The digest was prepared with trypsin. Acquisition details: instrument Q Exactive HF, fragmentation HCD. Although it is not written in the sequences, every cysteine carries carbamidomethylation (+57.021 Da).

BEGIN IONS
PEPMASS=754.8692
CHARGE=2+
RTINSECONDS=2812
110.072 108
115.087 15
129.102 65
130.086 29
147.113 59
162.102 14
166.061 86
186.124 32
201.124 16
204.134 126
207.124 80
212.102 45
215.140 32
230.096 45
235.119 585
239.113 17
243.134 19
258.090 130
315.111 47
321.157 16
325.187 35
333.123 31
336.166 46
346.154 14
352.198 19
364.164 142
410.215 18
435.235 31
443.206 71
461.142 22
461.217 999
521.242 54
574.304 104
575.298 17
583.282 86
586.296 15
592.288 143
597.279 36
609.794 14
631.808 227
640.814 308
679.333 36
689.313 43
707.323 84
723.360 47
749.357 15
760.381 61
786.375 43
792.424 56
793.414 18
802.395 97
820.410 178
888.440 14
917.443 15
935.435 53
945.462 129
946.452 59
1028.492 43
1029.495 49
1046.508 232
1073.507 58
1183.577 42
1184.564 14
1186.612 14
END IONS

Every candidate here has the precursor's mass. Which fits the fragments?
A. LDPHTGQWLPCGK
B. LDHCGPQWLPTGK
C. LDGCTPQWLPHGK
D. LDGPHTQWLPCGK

LDPHTGQWLPCGK, listed as A.

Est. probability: 0.99
Fragment ions: 147.113 [y1]; 204.134 [y2]; 364.164 [y3]; 461.217 [y4]; 574.304 [y5]; 760.381 [y6]; 888.440 [y7]; 945.462 [y8]; 1046.508 [y9]; 1183.577 [y10]; 592.288 [y10^2+]; 640.814 [y11^2+]; 749.357 [b7]; 935.435 [b8]; 129.102 [y1-18]; 130.086 [y1-17]; 186.124 [y2-18]; 346.154 [y3-18]; 443.206 [y4-18]; 1028.492 [y9-18]; 583.282 [y10-18^2+]; 631.808 [y11-18^2+]; 201.124 [a2]; 207.124 [int. PH-28]; 230.096 [int. PC-28]; 235.119 [int. PH]; 239.113 [int. HT]; 258.090 [int. PC]; 315.111 [int. PCG]; 336.166 [int. PHT]; 707.323 [int. PHTGQW]; 110.072 [imm H]; 1029.495 [y9-18 M+1]